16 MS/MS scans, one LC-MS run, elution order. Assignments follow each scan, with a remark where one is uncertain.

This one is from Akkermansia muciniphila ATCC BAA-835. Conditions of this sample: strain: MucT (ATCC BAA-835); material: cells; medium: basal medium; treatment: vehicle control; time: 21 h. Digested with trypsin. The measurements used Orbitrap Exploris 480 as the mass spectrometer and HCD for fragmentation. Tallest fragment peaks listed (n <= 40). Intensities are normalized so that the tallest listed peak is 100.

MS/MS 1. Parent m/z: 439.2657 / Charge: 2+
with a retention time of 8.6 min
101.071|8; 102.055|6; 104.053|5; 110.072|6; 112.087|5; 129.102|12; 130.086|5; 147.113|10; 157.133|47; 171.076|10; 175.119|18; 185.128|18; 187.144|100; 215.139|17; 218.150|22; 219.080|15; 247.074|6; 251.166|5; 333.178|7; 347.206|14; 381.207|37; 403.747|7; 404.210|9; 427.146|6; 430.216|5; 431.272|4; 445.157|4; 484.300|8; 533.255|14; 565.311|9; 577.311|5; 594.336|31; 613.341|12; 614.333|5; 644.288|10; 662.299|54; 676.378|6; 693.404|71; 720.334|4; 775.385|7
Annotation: y1 at 147.113; y3 at 431.272; y4 at 594.336; y5 at 693.404; y5²⁺ at 347.206; y6²⁺ at 403.747; b2 at 185.128; y1-H2O at 129.102; y1-NH3 at 130.086; y4-NH3 at 577.311; y5-NH3 at 676.378; a2 at 157.133; immonium Q at 101.071; immonium R-NH3 at 112.087
Best candidate: AIVYRQK [confident, 99%]
PTMs: none; Elemental formula: C40H68N12O10; Bonds covered: 5 of 6
Further peaks fit a co-eluting peptide: TLEEADAK [z=2] - b2 at 215.139; y2 at 218.150; y3 at 333.178; y5 at 533.255; y6 at 662.299; y7 at 775.385

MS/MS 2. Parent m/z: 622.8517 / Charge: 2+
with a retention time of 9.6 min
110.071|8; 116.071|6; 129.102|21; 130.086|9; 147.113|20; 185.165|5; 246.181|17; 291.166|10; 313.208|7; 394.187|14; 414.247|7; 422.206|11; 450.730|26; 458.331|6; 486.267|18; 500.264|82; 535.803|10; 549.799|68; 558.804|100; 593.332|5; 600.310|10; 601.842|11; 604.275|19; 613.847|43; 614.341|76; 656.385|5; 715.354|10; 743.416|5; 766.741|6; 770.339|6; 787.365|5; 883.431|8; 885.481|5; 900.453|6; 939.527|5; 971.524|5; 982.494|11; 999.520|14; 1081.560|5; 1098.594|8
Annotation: y1 at 147.113; y2 at 246.181; y4 at 458.331; b2 at 313.208; b6 at 787.365; b6²⁺ at 394.187; b7 at 900.453; b7²⁺ at 450.730; b8 at 999.520; b8²⁺ at 500.264; b9 at 1098.594; b9²⁺ at 549.799; y1-H2O at 129.102; y1-NH3 at 130.086; b6-NH3 at 770.339; b7-NH3 at 883.431; b8-NH3 at 982.494; b9-NH3 at 1081.560; a8 at 971.524; precursor-H2O²⁺ at 613.847; precursor-NH3²⁺ at 614.341
Best candidate: RREESELVVK [confident, 99%]
PTMs: none; Elemental formula: C52H93N17O18; Bonds covered: 5 of 9

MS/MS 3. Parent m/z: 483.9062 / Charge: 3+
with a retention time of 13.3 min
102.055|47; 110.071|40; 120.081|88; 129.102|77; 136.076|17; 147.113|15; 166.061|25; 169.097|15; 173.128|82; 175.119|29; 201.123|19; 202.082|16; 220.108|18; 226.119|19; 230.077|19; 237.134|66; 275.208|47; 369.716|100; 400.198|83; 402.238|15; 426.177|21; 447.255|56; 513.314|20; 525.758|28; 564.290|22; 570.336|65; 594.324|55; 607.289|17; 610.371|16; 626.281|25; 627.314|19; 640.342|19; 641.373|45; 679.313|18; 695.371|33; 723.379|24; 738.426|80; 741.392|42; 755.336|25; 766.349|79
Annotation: y1 at 147.113; y2 at 275.208; y4 at 447.255; y5 at 594.324; y6 at 695.371; y9²⁺ at 525.758; y10²⁺ at 607.289; b2 at 237.134; b3 at 400.198; b6 at 755.336; y1-H2O at 129.102; immonium E at 102.055; immonium H at 110.071; immonium F at 120.081; immonium Y at 136.076
Best candidate: VHYPEETFGDKK [confident, 99%]
PTMs: none; Elemental formula: C66H96N16O21; Bonds covered: 7 of 11

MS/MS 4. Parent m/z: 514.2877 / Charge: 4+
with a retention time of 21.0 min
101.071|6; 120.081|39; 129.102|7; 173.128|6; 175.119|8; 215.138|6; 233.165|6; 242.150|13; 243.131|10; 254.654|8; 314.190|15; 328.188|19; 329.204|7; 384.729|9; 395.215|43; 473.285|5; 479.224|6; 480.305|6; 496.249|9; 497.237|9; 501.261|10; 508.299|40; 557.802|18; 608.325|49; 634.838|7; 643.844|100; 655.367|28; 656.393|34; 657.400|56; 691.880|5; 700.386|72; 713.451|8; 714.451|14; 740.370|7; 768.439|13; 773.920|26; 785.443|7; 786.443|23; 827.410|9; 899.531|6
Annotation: y1 at 175.119; y4 at 473.285; y8²⁺ at 501.261; y9²⁺ at 557.802; y10²⁺ at 608.325; y11²⁺ at 643.844; y12²⁺ at 700.386; y13²⁺ at 773.920; b3 at 395.215; b4 at 508.299; b4²⁺ at 254.654; b5 at 655.367; b5²⁺ at 328.188; b6²⁺ at 384.729; y11-H2O²⁺ at 634.838; a4 at 480.305; int TL at 215.138; immonium Q at 101.071; immonium F at 120.081
Best candidate: TRHIFLATLNREEAQVR [confident, 99%]
PTMs: none; Elemental formula: C89H148N30O26; Bonds covered: 9 of 16

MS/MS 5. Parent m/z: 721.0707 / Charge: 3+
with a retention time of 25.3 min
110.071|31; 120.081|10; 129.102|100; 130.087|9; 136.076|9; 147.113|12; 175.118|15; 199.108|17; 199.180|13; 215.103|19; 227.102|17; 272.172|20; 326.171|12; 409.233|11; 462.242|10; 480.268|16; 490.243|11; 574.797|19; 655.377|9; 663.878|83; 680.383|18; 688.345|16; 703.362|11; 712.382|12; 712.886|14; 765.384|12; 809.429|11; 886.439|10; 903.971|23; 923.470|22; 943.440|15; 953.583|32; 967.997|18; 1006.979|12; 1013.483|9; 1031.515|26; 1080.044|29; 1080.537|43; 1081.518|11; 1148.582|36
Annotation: y1 at 175.118; y2 at 272.172; y3 at 409.233; y4 at 480.268; y6 at 680.383; y7 at 809.429; y8 at 923.470; y8²⁺ at 462.242; y17²⁺ at 903.971; a2 at 199.180; int PVE at 326.171; immonium H at 110.071
Best candidate: LIKPVEISSGTLNESIAHPR [fairly confident, 90%]
PTMs: none; Elemental formula: C95H161N27O30; Bonds covered: 8 of 19

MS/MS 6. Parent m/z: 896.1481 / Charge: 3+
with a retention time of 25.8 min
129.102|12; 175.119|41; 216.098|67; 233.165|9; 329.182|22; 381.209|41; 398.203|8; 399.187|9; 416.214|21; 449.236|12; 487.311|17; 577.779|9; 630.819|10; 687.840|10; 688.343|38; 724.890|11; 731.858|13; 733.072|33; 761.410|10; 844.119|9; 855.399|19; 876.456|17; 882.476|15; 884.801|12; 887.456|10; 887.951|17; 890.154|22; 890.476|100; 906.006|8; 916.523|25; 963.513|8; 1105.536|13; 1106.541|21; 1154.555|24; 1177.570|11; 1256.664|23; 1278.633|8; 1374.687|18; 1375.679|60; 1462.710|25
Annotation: y1 at 175.119; y6 at 761.410; y6²⁺ at 381.209; y12²⁺ at 724.890; y15²⁺ at 916.523; b7 at 855.399; b15²⁺ at 906.006; b16²⁺ at 963.513; b21²⁺ at 1256.664; a2 at 233.165; precursor-H2O³⁺ at 890.154; precursor-NH3³⁺ at 890.476
Best candidate: FINDLHDRVKPSFLKDMEAVRR [tentative, 60%]
Further peaks fit a co-eluting peptide: TNISPTAGEDEILSQSK [z=2] - b2 at 216.098; b3 at 329.182; b4 at 416.214; y4 at 449.236; y10 at 1105.536; y13 at 1374.687

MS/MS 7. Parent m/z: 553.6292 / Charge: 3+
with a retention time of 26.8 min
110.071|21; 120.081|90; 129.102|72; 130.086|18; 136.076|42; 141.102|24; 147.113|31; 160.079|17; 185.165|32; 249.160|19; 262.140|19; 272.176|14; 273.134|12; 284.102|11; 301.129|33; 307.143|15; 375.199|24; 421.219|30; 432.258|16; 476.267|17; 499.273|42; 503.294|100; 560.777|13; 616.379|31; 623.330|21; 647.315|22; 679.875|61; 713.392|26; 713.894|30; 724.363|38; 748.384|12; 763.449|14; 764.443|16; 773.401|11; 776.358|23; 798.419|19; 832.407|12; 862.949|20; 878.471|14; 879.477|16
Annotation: y1 at 147.113; y2 at 262.140; y12²⁺ at 623.330; y13²⁺ at 679.875; y14³⁺ at 499.273; b2 at 301.129; y1-H2O at 129.102; y1-NH3 at 130.086; a2 at 273.134; immonium H at 110.071; immonium Y at 136.076
Best candidate: YHIVRGALDCLGVDK [fairly confident, 90%]
PTMs: none; Elemental formula: C73H119N21O21S; Bonds covered: 5 of 14

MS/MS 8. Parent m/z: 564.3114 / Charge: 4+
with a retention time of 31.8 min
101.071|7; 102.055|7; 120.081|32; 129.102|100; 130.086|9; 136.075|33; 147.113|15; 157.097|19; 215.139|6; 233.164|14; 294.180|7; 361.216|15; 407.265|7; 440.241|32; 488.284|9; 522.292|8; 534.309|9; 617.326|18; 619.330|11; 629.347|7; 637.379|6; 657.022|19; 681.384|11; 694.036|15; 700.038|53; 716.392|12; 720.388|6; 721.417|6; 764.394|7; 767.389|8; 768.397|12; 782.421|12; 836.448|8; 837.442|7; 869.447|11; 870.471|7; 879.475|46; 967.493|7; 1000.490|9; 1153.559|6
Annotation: y4 at 488.284; y5 at 617.326; y6 at 716.392; y19³⁺ at 700.038; b5 at 629.347; b7 at 870.471; b13²⁺ at 720.388; b19³⁺ at 694.036; immonium Q at 101.071; immonium E at 102.055; immonium F at 120.081
Best candidate: RFLPDLQGKPSEAVVEELAR [fairly confident, 90%]
PTMs: none; Elemental formula: C100H164N28O31; Bonds covered: 8 of 19

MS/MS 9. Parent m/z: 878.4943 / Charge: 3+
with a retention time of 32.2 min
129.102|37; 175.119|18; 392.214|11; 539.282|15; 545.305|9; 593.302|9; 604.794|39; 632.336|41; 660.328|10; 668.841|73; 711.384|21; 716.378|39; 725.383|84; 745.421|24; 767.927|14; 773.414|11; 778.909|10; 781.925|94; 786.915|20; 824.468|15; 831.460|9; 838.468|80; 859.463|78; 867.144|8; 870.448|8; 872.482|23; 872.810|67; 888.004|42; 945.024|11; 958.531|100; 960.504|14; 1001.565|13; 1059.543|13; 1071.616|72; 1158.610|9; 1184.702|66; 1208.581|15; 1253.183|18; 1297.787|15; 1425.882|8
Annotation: y1 at 175.119; y4 at 545.305; y5 at 632.336; y6 at 745.421; y7 at 859.463; y8 at 958.531; y9 at 1071.616; y10 at 1184.702; y11 at 1297.787; y12 at 1425.882; y21²⁺ at 1253.183; b10 at 1208.581; b10²⁺ at 604.794; b11²⁺ at 668.841; b12²⁺ at 725.383; b13²⁺ at 781.925; b14²⁺ at 838.468; b15²⁺ at 888.004; b16²⁺ at 945.024; b17²⁺ at 1001.565; b11-NH3²⁺ at 660.328; b12-H2O²⁺ at 716.378; b13-NH3²⁺ at 773.414; precursor-H2O³⁺ at 872.482; precursor-NH3³⁺ at 872.810
Best candidate: KGFNNTRFQDKILIVNLSQLER [confident, 99%]
PTMs: none; Elemental formula: C117H193N35O34; Bonds covered: 11 of 21

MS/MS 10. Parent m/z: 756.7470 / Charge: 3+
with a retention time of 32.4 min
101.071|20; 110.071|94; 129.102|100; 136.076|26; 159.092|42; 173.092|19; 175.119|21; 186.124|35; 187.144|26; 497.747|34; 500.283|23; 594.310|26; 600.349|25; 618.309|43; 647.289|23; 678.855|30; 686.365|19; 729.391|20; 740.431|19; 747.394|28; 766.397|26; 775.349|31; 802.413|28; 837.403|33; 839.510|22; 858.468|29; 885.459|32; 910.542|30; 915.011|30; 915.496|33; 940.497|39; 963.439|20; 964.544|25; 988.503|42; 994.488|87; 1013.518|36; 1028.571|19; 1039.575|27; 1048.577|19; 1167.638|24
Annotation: y2 at 173.092; y6 at 600.349; y7 at 729.391; y10 at 988.503; b6 at 740.431; b7 at 839.510; b8 at 910.542; b9 at 1039.575; b10 at 1167.638; b19²⁺ at 1048.577; immonium Q at 101.071
Best candidate: LIRELDVAEQLGTTEGTLRPG [fairly confident, 90%]
PTMs: none; Elemental formula: C97H166N28O34; Bonds covered: 9 of 20

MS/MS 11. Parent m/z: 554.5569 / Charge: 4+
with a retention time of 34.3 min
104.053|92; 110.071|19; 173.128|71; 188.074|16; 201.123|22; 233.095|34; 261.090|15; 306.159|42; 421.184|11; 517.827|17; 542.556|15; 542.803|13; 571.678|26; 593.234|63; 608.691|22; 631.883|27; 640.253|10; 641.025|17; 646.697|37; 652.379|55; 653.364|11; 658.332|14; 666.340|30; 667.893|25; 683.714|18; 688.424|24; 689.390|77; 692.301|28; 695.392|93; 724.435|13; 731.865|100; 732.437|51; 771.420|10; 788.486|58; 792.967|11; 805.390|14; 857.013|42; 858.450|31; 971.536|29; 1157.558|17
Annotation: y8²⁺ at 517.827; y10²⁺ at 631.883; y11²⁺ at 688.424; y13²⁺ at 788.486; y14²⁺ at 857.013; y14³⁺ at 571.678; y16³⁺ at 652.379; y17³⁺ at 695.392; b2 at 261.090; b5 at 640.253; a2 at 233.095; immonium M at 104.053; immonium H at 110.071
Best candidate: MENQHLSLLDRVYTVLRK [fairly confident, 90%]
PTMs: none; Elemental formula: C97H163N29O28S; Bonds covered: 7 of 17
Further peaks fit a co-eluting peptide: SLMQRLELVGDDMR [z=3] - b2 at 201.123; y2 at 306.159; y3 at 421.184; y5 at 593.234; y6 at 692.301; y7 at 805.390; b7 at 858.450; b8 at 971.536

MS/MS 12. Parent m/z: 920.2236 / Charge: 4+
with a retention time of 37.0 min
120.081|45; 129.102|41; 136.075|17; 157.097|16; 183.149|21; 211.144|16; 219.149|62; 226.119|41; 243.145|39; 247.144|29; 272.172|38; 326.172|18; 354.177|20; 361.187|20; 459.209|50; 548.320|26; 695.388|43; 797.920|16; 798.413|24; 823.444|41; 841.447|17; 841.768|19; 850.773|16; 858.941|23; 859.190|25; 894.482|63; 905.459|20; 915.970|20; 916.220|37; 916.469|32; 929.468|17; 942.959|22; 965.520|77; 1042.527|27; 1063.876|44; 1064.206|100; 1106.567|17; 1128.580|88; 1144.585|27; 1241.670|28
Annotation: y2 at 272.172; y4 at 548.320; y5 at 695.388; y6 at 823.444; y7 at 894.482; y8 at 965.520; y9 at 1128.580; y10 at 1241.670; y13²⁺ at 797.920; y26³⁺ at 1063.876; y27³⁺ at 1106.567; y28³⁺ at 1144.585; b2 at 247.144; b3 at 361.187; b15²⁺ at 942.959; b17²⁺ at 1042.527; b21³⁺ at 850.773; a2 at 219.149; precursor-NH3⁴⁺ at 915.970; int IP-CO at 183.149; int IP at 211.144; int PQ at 226.119; int NK at 243.145; int PQQ at 354.177; int ESEL at 459.209; immonium F at 120.081; immonium Y at 136.075; precursor-NH3⁴⁺ isotope at 916.220; precursor-NH3⁴⁺ 2nd isotope at 916.469; y26³⁺ isotope at 1064.206
Best candidate: FVNKGWNESELNRFYKAPQQLYAAQFYIPR [fairly confident, 90%]
PTMs: none; Elemental formula: C173H249N45O45; Bonds covered: 13 of 29

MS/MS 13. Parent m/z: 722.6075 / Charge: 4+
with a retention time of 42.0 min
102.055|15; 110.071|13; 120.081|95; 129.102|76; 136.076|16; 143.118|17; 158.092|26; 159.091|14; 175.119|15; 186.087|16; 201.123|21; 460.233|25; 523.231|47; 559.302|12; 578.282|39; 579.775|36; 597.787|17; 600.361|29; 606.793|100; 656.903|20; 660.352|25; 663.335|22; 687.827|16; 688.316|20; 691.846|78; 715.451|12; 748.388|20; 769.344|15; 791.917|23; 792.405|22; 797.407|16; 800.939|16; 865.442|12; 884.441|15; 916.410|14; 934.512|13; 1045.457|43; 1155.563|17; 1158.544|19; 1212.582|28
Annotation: y1 at 175.119; y4 at 460.233; y5 at 559.302; y6 at 660.352; y7 at 797.407; y8 at 884.441; y11 at 1155.563; y11²⁺ at 578.282; y12 at 1212.582; y12²⁺ at 606.793; y13²⁺ at 663.335; y14²⁺ at 691.846; y15²⁺ at 748.388; y17²⁺ at 865.442; b6 at 769.344; b7 at 916.410; b8 at 1045.457; b8²⁺ at 523.231; b9 at 1158.544; b9²⁺ at 579.775; y1-NH3 at 158.092; y12-H2O²⁺ at 597.787; b11-H2O²⁺ at 687.827; int SI at 201.123; immonium E at 102.055; immonium H at 110.071; immonium F at 120.081; immonium Y at 136.076
Best candidate: MHHYSIFELFSIGIGPSSSHTVGPMR [confident, 99%]
PTMs: none; Elemental formula: C130H195N35O36S2; Bonds covered: 15 of 25

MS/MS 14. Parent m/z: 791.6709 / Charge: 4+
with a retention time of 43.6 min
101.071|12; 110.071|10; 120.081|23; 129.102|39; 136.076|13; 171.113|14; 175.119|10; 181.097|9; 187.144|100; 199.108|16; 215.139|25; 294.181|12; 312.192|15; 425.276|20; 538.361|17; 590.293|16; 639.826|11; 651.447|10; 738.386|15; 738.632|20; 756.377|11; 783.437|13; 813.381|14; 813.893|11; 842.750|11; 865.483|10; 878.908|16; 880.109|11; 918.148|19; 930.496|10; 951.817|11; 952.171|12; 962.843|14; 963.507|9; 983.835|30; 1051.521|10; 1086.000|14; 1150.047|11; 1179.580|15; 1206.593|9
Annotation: y1 at 175.119; y9 at 1051.521; y11 at 1179.580; y11²⁺ at 590.293; y12²⁺ at 639.826; y15²⁺ at 813.381; y16²⁺ at 878.908; y20²⁺ at 1086.000; y21²⁺ at 1150.047; y22²⁺ at 1206.593; y24³⁺ at 880.109; y27³⁺ at 983.835; b2 at 215.139; b3 at 312.192; b3-H2O at 294.181; a2 at 187.144; int PT-CO at 171.113; int PT-H2O at 181.097; int PT at 199.108; int IPTL at 425.276; int PTLLI at 538.361; int PTLLII at 651.447; immonium Q at 101.071
Best candidate: TIPTLLIIKDGEIMDTMVGASSKDAIM[Oxidation]QR [fairly confident, 90%]
PTMs: oxidation on M27; Elemental formula: C135H235N35O45S3; Bonds covered: 12 of 28

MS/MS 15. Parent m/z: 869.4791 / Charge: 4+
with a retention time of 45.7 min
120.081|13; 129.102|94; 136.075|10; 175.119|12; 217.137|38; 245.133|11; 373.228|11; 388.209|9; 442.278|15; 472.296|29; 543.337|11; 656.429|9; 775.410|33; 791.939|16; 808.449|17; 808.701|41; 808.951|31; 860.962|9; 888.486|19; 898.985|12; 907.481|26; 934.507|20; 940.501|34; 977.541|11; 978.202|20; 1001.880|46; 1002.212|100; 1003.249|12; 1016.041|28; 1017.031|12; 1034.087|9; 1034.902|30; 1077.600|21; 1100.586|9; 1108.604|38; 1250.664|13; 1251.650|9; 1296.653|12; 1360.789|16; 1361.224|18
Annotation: y1 at 175.119; y8 at 888.486; y10 at 1100.586; y15²⁺ at 791.939; y17²⁺ at 898.985; y18²⁺ at 934.507; y19²⁺ at 1016.041; y21²⁺ at 1108.604; y24²⁺ at 1250.664; y26³⁺ at 907.481; y27³⁺ at 940.501; y28³⁺ at 978.202; y29³⁺ at 1001.880; y30³⁺ at 1034.902; y31³⁺ at 1077.600; y31⁴⁺ at 808.449; b2 at 245.133; b3 at 373.228; b4 at 472.296; b5 at 543.337; b6 at 656.429; a2 at 217.137; immonium Y at 136.075; y31⁴⁺ isotope at 808.701; y31⁴⁺ 2nd isotope at 808.951; y29³⁺ isotope at 1002.212
Best candidate: MIKVAIVGYGNIGKYAVDALRAAPDMELAGIVR [fairly confident, 90%]
PTMs: none; Elemental formula: C156H260N42O43S2; Bonds covered: 15 of 32

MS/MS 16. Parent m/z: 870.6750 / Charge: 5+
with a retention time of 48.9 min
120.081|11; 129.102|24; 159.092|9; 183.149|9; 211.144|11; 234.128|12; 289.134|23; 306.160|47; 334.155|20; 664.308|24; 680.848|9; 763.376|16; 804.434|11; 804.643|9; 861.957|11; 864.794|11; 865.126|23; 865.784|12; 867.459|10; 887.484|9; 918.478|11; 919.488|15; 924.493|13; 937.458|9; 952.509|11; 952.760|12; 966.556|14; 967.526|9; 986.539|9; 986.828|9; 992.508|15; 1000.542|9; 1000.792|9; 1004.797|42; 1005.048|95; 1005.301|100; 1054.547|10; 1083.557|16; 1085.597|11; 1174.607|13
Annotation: y6 at 664.308; y7 at 763.376; y13²⁺ at 680.848; b2 at 334.155; b18-NH3²⁺ at 1000.542; a2 at 306.160; immonium F at 120.081; immonium W at 159.092
Best candidate: WFPLLFVLADGKEKTITGIAKEIGHSHPSVSNIVGEMTAR [tentative, 60%]